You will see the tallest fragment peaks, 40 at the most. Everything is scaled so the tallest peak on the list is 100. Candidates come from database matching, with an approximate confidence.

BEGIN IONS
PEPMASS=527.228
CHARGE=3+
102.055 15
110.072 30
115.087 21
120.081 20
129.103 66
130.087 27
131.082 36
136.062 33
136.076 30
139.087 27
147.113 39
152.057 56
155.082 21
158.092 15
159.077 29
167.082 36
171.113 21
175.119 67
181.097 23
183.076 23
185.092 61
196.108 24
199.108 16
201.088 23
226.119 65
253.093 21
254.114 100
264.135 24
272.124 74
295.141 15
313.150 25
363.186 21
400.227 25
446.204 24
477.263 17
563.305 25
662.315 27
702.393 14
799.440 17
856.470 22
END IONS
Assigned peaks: 147.113 is y1+; 363.186 is y3+; 563.305 is y5+; 159.077 is b2+; 129.103 is y1-H2O+; 130.087 is y1-NH3+; 662.315 is y13-H3PO4++; 131.082 is a2+; 102.055 is Imm-E; 110.072 is Imm-H
Assignment: SADHDLGGS[Phospho]PSLSEK
Conf.: 0.85
Modified residues: phosphorylation on S9
Calculated monoisotopic mass: 1578.6563 Da
Intensity explained: 25%
Protein match: Cystathionine gamma-synthase (met-7, P38675)
Stretches of unproven order: S1-A2, D3-P10, S11-L12, S13-E14

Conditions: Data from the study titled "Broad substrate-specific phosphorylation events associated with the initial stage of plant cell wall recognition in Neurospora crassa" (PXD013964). Biological source: Neurospora crassa. Proteins were cut into peptides with trypsin. MS used: Q Exactive.